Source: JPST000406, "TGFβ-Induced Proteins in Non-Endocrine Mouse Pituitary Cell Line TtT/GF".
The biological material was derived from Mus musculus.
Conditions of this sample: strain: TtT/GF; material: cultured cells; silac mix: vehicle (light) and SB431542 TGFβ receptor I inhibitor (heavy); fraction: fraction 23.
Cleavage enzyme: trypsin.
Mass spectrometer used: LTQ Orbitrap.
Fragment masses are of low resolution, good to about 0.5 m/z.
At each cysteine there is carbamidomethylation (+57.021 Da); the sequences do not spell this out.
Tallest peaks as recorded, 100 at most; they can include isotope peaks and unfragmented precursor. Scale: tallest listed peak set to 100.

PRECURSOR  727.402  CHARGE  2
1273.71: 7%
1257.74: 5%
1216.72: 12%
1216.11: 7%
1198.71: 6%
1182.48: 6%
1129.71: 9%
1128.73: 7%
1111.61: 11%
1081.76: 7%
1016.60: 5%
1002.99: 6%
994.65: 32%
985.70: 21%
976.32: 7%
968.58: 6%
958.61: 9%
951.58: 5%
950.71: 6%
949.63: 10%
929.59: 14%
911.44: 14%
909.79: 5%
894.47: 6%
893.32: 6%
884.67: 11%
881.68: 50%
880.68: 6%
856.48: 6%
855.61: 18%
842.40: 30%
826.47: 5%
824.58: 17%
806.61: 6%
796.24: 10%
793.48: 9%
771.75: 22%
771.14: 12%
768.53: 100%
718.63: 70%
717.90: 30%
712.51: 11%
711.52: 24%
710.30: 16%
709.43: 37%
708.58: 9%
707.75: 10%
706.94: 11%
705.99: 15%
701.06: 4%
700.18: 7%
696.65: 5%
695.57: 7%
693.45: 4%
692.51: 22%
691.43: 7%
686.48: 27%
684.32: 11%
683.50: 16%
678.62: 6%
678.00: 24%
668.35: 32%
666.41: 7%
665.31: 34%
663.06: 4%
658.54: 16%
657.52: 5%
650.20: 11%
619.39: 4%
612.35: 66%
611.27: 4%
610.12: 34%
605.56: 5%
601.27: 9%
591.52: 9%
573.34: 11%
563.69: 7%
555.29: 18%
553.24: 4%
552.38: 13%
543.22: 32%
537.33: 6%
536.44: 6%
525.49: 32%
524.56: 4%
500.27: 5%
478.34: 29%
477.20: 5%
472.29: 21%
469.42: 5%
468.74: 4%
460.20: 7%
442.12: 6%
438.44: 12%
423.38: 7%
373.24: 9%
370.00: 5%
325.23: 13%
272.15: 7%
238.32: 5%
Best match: SDGSLLLGVSSLSGR(+6.02)
Est. probability: 99%
Modified residues: a heavy SILAC label on R15 | Formula: C54[13C]6H106N18O23 | Calculated mass: 1452.7880 Da | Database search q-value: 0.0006 | Neutral mass: 1452.789 Da | Stretches of unproven order: S1-L5
Assigned peaks: 238.32 [y2], 325.23 [y3], 438.44 [y4], 460.20 [b5], 525.49 [y5], 555.29 [b6-H2O], 573.34 [b6], 612.35 [y6], 686.48 [b7], 711.52 [y7], 712.51 [y7+i], 718.63 [precursor-H2O^2], 768.53 [y8], 824.58 [b9-H2O], 842.40 [b9], 881.68 [y9], 911.44 [b10-H2O], 929.59 [b10], 994.65 [y10], 1016.60 [b11], 1111.61 [b12-H2O], 1129.71 [b12], 1198.71 [b13-H2O], 1216.72 [b13], 1273.71 [b14]